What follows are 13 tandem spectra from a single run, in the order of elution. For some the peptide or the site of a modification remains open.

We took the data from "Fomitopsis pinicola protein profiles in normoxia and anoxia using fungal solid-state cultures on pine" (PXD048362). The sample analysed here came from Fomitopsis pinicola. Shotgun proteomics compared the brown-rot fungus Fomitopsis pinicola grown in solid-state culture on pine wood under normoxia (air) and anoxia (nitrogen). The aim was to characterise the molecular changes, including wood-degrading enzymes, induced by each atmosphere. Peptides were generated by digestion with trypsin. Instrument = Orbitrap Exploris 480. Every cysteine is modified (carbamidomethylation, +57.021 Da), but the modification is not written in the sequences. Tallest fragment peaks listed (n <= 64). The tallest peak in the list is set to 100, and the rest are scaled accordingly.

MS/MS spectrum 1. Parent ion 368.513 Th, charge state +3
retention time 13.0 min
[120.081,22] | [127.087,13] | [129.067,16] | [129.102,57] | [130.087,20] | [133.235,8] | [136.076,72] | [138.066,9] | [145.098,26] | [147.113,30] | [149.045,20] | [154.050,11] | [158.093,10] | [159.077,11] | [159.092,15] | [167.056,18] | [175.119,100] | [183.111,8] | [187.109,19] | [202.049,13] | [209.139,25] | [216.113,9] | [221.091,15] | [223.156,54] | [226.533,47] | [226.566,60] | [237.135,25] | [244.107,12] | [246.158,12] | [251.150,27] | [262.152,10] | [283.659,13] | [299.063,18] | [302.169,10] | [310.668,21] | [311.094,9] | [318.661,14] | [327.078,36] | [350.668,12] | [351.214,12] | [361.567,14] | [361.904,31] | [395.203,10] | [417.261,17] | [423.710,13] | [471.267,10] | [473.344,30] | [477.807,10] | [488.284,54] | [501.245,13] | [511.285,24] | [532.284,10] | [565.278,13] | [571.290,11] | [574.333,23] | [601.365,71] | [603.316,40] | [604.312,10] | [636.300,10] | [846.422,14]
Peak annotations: 175.119 -> y1 +R, 417.261 -> y4 +GKG, 532.284 -> y5 +D, 603.316 -> y6 +A, 302.169 -> y6²⁺, 395.203 -> y7²⁺ +W, 846.422 -> y8 +G, 423.710 -> y8²⁺, 129.067 -> b2 +AG, 158.093 -> y1-NH3, 159.092 -> imm W
Peptide call: AGEGWADGKGR 99%

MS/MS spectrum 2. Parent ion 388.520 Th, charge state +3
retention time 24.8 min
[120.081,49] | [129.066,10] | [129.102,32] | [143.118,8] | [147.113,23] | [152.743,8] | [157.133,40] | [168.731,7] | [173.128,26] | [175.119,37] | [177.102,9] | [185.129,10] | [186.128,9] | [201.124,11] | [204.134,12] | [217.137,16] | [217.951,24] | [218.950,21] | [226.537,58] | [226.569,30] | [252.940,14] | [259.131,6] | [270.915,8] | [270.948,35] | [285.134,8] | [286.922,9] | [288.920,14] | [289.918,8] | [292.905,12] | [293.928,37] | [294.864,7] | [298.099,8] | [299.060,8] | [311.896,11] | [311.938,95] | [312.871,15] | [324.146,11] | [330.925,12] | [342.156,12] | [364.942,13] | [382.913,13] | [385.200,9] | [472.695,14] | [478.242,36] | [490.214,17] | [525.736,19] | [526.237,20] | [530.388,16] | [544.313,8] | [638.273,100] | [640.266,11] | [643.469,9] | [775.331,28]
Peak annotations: 175.119 -> y1 +R, 478.242 -> y4 +AMT, 638.273 -> y5 +C, 775.331 -> y6 +H, 490.214 -> y8²⁺ +GF, 525.736 -> y9²⁺ +A, 185.129 -> b2 +LA, 157.133 -> a2, 342.156 -> internal GFH, 120.081 -> imm F, 526.237 -> y9²⁺ isotope
Peptide call: LAGFHCAMTR 99%

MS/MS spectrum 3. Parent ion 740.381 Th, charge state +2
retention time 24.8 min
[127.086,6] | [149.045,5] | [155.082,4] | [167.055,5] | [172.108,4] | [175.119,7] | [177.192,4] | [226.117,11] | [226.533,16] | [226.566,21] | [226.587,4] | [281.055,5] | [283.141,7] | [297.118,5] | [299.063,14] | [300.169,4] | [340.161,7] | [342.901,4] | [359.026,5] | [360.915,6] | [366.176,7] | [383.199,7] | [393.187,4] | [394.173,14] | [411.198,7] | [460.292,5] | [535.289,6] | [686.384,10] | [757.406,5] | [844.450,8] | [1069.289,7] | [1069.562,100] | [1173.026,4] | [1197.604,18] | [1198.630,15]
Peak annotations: 175.119 -> y1 +R, 460.292 -> y4 +TIA, 686.384 -> y6 +PE, 844.450 -> y8 +SA, 1069.562 -> y10 +PQ, 535.289 -> y10²⁺, 155.082 -> b2 +GP, 283.141 -> b3 +Q, 340.161 -> b4 +G, 411.198 -> b5 +A, 393.187 -> b5-H2O, 394.173 -> b5-NH3, 127.086 -> a2, 226.117 -> internal PQ
Peptide call: GPQGAPQSAPETIAR 99%

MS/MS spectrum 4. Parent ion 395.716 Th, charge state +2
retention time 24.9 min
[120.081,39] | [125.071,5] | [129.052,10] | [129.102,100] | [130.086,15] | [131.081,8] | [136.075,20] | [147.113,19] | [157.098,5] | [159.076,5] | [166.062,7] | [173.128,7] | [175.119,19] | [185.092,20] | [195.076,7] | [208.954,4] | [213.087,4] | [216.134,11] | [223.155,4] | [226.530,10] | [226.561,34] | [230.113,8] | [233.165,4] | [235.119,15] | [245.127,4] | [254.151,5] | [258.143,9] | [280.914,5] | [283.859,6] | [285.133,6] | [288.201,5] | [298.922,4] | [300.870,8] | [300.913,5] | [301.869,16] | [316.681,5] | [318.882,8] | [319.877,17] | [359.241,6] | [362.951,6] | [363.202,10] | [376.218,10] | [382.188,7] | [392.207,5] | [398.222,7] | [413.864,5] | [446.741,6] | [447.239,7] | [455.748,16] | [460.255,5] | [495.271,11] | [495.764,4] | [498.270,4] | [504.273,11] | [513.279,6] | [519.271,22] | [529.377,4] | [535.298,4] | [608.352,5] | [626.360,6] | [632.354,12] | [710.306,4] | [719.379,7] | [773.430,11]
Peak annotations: 175.119 -> y1 +R, 288.201 -> y2 +L, 359.241 -> y3 +A, 519.271 -> y4 +C, 632.354 -> y5 +L, 316.681 -> y5²⁺, 159.076 -> b2 +AS, 254.151 -> b3-H2O, 131.081 -> a2
Peptide call: ASLCALR 90%

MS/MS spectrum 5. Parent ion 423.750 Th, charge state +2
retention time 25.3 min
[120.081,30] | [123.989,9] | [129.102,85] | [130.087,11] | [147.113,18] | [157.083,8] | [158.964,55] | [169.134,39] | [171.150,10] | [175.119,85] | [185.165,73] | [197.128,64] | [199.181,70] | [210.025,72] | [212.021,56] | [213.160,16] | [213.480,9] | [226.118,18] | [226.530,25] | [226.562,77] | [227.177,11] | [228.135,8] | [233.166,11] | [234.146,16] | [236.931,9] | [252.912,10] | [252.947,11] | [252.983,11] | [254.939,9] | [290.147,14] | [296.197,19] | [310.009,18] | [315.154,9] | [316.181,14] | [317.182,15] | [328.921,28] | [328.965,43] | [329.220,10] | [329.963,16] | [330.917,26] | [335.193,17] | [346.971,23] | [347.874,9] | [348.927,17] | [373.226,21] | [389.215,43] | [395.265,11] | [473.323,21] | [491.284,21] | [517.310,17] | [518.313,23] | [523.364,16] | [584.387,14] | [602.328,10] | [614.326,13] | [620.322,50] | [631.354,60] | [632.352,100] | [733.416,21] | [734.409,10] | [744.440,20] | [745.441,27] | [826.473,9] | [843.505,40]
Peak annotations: 147.113 -> y1 +K, 234.146 -> y2 +S, 335.193 -> y3 +T, 491.284 -> y5 +GV, 620.322 -> y6 +E, 733.416 -> y7 +L, 227.177 -> b2 +LL, 129.102 -> y1-H2O, 130.087 -> y1-NH3, 317.182 -> y3-H2O, 199.181 -> a2
Peptide call: LLEGVTSK 90%

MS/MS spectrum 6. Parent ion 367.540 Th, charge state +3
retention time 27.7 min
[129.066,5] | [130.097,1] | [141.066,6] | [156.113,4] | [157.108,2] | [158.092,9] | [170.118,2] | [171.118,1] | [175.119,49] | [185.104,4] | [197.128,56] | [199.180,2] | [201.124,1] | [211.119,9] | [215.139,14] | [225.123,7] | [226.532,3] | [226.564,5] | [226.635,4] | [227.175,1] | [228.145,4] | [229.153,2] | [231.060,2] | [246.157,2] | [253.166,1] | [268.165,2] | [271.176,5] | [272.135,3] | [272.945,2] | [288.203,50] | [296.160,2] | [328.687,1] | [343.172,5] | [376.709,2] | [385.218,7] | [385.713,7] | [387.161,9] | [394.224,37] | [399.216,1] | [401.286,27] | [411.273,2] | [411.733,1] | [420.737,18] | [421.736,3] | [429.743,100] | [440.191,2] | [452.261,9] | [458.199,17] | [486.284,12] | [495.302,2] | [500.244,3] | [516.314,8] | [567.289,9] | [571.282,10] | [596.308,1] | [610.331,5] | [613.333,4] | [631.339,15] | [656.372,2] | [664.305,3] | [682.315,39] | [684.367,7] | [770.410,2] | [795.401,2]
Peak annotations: 175.119 -> y1 +R, 288.203 -> y2 +I, 401.286 -> y3 +L, 516.314 -> y4 +D, 631.339 -> y5 +D, 394.224 -> y6²⁺ +R, 429.743 -> y7²⁺ +A, 486.284 -> y8²⁺ +L, 157.108 -> y1-H2O, 158.092 -> y1-NH3, 271.176 -> y2-NH3, 613.333 -> y5-H2O, 770.410 -> y6-NH3, 385.218 -> y6-H2O²⁺, 385.713 -> y6-NH3²⁺, 420.737 -> y7-H2O²⁺, 225.123 -> b2-H2O, 296.160 -> b3-H2O, 452.261 -> b4-H2O, 226.635 -> b4-H2O²⁺, 567.289 -> b5-H2O, 682.315 -> b6-H2O, 795.401 -> b7-H2O, 215.139 -> a2, 199.180 -> internal LI-CO, 227.175 -> internal LI, 228.145 -> internal AR, 231.060 -> internal DD, 272.135 -> internal RD, 343.172 -> internal ARD, 387.161 -> internal RDD, 458.199 -> internal ARDD, 500.244 -> internal RDDL
Peptide call: ELARDDLIR 99%

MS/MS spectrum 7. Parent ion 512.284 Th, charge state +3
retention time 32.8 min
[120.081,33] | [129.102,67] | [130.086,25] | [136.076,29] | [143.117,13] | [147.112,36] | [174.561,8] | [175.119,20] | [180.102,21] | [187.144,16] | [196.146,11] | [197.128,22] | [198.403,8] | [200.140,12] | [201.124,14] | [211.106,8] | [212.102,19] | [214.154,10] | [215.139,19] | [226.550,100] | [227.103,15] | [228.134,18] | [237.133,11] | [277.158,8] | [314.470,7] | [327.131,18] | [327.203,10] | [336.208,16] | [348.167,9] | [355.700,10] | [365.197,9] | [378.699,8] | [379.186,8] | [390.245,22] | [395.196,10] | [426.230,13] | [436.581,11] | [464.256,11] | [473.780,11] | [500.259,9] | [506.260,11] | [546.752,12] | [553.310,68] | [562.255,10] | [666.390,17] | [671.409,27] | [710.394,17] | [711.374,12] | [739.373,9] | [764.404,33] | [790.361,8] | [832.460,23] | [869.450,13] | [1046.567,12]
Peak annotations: 175.119 -> y1 +R, 390.245 -> y3 +SK, 553.310 -> y4 +Y, 277.158 -> y4²⁺, 666.390 -> y5 +L, 711.374 -> y11²⁺, 869.450 -> b7, 211.106 -> b2-H2O, 348.167 -> b3-H2O, 426.230 -> b7-H2O²⁺, 201.124 -> a2, 120.081 -> imm F, 136.076 -> imm Y
Peptide call: LDHKFDLLYSKR 90%

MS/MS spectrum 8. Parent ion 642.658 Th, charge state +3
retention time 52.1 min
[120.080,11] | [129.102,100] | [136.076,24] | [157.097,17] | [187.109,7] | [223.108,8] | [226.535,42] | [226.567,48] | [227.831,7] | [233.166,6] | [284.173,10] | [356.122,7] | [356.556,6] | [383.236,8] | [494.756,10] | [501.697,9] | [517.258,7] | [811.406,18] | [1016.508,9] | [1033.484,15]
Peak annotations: 284.173 -> y2 +HK, 811.406 -> y8, 157.097 -> b2 +GV, 1016.508 -> b10, 129.102 -> a2, 120.080 -> imm F
Peptide call: GVGGFFSHNLVAVDAGNHK 60%

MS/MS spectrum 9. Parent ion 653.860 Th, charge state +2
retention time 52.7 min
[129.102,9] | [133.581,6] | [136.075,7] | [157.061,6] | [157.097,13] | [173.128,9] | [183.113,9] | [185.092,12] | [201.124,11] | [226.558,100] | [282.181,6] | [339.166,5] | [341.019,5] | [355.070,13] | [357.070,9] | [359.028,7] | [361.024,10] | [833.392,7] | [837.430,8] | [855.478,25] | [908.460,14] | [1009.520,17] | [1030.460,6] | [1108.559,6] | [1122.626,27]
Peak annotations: 855.478 -> y8, 1122.626 -> y11 +PGL, 185.092 -> b2 +SP, 339.166 -> b4 +PG, 157.097 -> a2
Peptide call: SPPGLPEGVNIAR 90%

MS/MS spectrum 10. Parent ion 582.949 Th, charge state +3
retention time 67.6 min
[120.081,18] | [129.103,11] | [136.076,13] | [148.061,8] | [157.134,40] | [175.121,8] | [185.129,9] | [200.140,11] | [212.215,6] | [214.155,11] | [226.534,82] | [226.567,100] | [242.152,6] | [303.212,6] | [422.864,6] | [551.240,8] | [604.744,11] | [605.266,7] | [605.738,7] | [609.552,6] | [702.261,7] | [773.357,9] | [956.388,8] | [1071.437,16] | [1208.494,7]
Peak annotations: 175.121 -> y1 +R, 551.240 -> y4 +MNM, 956.388 -> y7 +EFE, 1071.437 -> y8 +D, 1208.494 -> y9 +H, 604.744 -> y9²⁺, 185.129 -> b2 +AL, 773.357 -> y12-NH3²⁺, 157.134 -> a2, 120.081 -> imm F
Peptide call: ALQILHDEFEMNMR 90%

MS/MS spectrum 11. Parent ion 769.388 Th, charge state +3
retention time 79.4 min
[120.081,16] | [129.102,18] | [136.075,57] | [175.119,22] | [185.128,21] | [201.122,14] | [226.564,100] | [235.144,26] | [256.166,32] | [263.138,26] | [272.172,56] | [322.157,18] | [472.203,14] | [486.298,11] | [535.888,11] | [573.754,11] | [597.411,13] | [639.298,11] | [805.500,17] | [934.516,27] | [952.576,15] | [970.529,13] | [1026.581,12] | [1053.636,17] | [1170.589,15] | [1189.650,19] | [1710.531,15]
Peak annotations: 175.119 -> y1 +R, 597.411 -> y5, 805.500 -> y7 +HA, 952.576 -> y8 +F, 1053.636 -> y9 +T, 263.138 -> b2 +VY, 235.144 -> a2, 120.081 -> imm F, 136.075 -> imm Y
Peptide call: VYAAGSEDMDTLTFHAPVLLR 90%

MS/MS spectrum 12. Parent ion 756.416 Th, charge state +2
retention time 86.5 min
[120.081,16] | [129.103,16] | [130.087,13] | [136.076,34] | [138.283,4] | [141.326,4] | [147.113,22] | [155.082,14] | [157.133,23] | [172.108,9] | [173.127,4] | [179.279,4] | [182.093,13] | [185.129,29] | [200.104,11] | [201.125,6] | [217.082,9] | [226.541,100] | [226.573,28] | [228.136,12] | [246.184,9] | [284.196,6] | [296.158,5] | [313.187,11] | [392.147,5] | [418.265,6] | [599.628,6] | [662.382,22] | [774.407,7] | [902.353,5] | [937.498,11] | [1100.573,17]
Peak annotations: 147.113 -> y1 +K, 418.265 -> y4 +ASI, 662.382 -> y6 +PF, 937.498 -> y8 +FQ, 1100.573 -> y9 +Y, 185.129 -> b2 +AL, 284.196 -> b3 +V, 129.103 -> y1-H2O, 130.087 -> y1-NH3, 157.133 -> a2, 228.136 -> internal VQ, 120.081 -> imm F, 136.076 -> imm Y
Peptide call: ALVQYFQPFASIK 99%

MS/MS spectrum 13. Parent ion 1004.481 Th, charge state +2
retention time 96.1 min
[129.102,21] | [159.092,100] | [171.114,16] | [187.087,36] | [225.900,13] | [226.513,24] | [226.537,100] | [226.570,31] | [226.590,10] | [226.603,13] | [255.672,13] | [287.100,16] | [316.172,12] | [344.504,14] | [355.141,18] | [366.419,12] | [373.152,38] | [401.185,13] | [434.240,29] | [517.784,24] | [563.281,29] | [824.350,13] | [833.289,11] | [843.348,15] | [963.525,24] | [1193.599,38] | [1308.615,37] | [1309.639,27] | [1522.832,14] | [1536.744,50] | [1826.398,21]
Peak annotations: 434.240 -> y3 +TWK, 563.281 -> y4 +E, 963.525 -> y8, 1193.599 -> y10 +TE, 1308.615 -> y11 +D, 1536.744 -> y13 +DL, 373.152 -> b3 +EGW, 129.102 -> y1-H2O, 316.172 -> y2-NH3, 355.141 -> b3-H2O, 401.185 -> internal WVD, 159.092 -> imm W
Peptide call: EGWVDLDTETSLVETWK 90%